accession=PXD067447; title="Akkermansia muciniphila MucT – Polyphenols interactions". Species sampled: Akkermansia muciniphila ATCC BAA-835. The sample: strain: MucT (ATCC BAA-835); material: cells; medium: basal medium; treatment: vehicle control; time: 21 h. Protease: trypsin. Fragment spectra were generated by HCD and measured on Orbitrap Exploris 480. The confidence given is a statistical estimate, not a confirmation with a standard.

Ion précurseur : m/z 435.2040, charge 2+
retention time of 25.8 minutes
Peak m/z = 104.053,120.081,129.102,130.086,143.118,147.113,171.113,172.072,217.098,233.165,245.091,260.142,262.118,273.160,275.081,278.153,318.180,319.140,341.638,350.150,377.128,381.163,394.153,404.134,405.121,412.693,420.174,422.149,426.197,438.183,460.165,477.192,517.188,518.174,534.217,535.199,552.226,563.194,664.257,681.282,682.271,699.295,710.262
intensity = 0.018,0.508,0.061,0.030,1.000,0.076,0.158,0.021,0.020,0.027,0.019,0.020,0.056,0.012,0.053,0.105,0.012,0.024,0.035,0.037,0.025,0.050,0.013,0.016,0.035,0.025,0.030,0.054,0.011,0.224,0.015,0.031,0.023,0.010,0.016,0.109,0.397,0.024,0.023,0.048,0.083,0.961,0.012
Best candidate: GLFNGCMK - very strong, 99%
Explained intensity: 91%
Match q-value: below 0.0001
Protein: Phosphoenolpyruvate carboxykinase [GTP] (pckG, B2URF0)
Residues: 103-110
Taxon: Akkermansia muciniphila
Observed mass: 868.393 Da
Ion assignments:
mz,ion
143.118,a2
699.295,y6
120.081,immonium F
552.226,y5
438.183,y4
171.113,b2
535.199,y5-NH3
278.153,y2
682.271,y6-NH3
147.113,y1
129.102,y1-H2O
262.118,internal FN
422.149,internal FNGC
275.081,internal NGC
381.163,y3
350.150,y6++
341.638,y6-NH3++
420.174,y4-H2O
130.086,y1-NH3
319.140,internal FNG
172.072,internal NG
260.142,y2-H2O
104.053,immonium M
318.180,b3
426.197,p-H2O++